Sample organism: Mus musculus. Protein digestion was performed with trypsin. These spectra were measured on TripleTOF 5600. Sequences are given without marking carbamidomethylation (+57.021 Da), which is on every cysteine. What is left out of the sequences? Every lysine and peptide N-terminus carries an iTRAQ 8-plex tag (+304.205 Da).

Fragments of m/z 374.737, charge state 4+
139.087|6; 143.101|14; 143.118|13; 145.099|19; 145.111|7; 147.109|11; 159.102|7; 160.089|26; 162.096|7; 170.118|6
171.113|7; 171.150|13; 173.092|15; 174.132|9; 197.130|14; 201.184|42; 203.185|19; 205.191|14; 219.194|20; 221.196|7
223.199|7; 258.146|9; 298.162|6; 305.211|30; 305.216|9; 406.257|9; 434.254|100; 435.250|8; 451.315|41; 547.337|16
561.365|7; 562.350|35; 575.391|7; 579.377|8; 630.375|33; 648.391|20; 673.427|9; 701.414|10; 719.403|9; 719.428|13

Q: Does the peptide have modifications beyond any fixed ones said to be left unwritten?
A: No, nothing to report.

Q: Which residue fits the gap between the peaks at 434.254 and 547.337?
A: Observed 113.083, residue mass 113.084, matched to leucine or isoleucine (L/I).

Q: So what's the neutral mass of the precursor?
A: 1494.919 Da; that is (m/z − 1.00728) times 4.

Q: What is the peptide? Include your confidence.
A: ELTAVVQK
ID confidence: 0.99

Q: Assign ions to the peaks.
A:
mz,ion
143.118,internal AV-CO
171.113,internal AV
173.092,internal TA
305.211,cleaved tag
406.257,a1
434.254,b1
451.315,y1
547.337,b2
561.365,y2-H2O
562.350,y2-NH3
579.377,y2
630.375,b3-H2O
648.391,b3
701.414,b4-H2O
719.428,b4

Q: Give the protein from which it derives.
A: Small ribosomal subunit protein uS3 (Rps3, P62908), residues 68 to 75.

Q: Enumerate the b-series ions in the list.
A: b1, b2, b3 and b4.

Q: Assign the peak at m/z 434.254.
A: The ion b1 accounts for m/z 434.254: the first residue (E), charge 1+.